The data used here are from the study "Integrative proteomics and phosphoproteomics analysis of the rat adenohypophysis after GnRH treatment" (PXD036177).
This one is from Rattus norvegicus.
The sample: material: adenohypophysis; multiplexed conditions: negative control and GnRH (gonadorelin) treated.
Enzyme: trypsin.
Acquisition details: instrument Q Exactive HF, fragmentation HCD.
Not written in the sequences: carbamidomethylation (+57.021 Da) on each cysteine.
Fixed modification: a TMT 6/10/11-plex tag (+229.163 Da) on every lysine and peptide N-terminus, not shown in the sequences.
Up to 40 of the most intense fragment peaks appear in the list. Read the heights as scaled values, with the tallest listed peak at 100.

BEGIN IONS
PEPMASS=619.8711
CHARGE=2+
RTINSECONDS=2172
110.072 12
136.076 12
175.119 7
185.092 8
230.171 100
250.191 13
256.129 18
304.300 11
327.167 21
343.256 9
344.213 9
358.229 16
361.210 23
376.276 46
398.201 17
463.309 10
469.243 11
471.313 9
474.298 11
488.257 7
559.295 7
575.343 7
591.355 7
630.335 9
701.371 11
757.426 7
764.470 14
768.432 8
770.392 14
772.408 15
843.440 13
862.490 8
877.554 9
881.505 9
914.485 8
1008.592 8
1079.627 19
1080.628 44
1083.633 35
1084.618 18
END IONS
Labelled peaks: {"376.28": "y1", "768.43": "y5", "881.51": "y6", "358.23": "b1", "471.31": "b2", "230.17": "cleaved tag"}
ID: QIMGGFK
ID confidence: fairly high
Calculated mass: 1237.7259 Da
Error: +1.4 ppm
Bond coverage: 3 of 6
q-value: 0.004
Protein match: Protein kinase C and casein kinase substrate in neurons protein 1 (Pacsin1, Q9Z0W5)
Location: 121-127
Measured neutral mass: 1237.728 Da